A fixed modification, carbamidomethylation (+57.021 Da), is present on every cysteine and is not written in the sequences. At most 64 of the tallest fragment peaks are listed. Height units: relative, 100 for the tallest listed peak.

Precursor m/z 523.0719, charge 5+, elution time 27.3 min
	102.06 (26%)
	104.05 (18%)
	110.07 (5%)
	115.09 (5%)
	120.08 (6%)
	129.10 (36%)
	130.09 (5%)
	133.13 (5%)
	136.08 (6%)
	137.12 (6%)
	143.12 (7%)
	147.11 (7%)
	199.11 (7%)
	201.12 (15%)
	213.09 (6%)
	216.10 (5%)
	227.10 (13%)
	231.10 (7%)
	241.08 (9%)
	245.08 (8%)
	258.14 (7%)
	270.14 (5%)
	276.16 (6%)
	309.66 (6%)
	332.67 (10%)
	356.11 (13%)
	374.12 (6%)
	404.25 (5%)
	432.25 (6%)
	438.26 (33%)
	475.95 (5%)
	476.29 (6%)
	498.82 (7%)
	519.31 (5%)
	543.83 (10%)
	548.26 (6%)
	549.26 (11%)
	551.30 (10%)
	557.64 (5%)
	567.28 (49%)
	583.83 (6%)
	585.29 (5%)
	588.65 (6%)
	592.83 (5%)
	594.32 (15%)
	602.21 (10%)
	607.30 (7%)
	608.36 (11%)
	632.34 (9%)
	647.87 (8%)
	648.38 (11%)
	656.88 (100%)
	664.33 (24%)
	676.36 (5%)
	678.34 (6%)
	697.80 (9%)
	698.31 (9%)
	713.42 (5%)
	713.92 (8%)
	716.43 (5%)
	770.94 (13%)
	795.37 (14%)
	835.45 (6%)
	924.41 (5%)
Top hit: ETKPEPMEEDLPENKKQALKEK
Reliability: 0.99
Other contenders: none close
Modifications: none
Share of listed intensity explained: 72%
Backbone bonds with an ion: 12 of 21
From protein: Stress-induced-phosphoprotein 1 (STIP1, P31948)
Protein positions: 208-229
Species: Homo sapiens
Precursor neutral mass: 2610.323 Da
Fragment ions: [(102.06, "a1"), (104.05, "M immonium"), (129.10, "y1-18"), (130.09, "y1-17"), (147.11, "y1"), (199.11, "PE-28 internal"), (213.09, "b2-18"), (227.10, "PE internal"), (231.10, "b2"), (245.08, "ED internal"), (258.14, "y2-18"), (276.16, "y2"), (332.67, "b6-18^2"), (356.11, "EED-18 internal"), (374.12, "EED internal"), (404.25, "y3"), (438.26, "y11^3"), (475.95, "y12^3"), (476.29, "y12^3 13C"), (543.83, "y9^2"), (567.28, "b5-18"), (585.29, "b5"), (602.21, "PMEED internal"), (608.36, "y10^2"), (647.87, "y11-18^2"), (648.38, "y11-18^2 13C"), (656.88, "y11^2"), (664.33, "b6-18"), (676.36, "y17^3"), (713.42, "y12^2"), (713.92, "y12^2 13C"), (716.43, "y6"), (770.94, "y13^2"), (795.37, "b7-18"), (835.45, "y14^2"), (924.41, "b8-18")]

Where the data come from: The sample is from Homo sapiens. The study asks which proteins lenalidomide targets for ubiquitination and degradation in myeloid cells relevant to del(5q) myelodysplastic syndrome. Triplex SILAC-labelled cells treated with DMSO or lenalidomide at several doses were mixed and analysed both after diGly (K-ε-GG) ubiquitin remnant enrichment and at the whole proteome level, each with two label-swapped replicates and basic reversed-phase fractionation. Sample conditions: extract: whole proteome; method: triplex SILAC (light/medium/heavy), basic reversed-phase fractionation, Q Exactive; silac mix: light lenalidomide 1 uM, medium lenalidomide 10 uM, heavy DMSO; fraction: 06. Cleavage enzyme: trypsin. These are HCD spectra.